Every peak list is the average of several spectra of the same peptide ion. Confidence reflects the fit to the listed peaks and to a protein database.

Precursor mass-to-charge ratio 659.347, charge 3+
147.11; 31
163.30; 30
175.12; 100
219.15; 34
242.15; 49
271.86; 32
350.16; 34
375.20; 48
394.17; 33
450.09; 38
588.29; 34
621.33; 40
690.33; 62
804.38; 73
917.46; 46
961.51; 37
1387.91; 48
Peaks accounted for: 175.12 [y1], 690.33 [y5], 804.38 [y6], 917.46 [y7], 394.17 [y6-17^2], 242.15 [int. LQ]
First choice: EKLDN[Deamidated]LVFVINC[Carbamidomethyl]NLQR
Assignment confidence: 90%
Modifications: deamidation on N5 and carbamidomethylation on C12; Formula: C86H142N24O27S; Monoisotopic mass: 1975.0197 Da; Species: Escherichia coli

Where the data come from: The sample was taken from Escherichia coli. Fragmentation: HCD.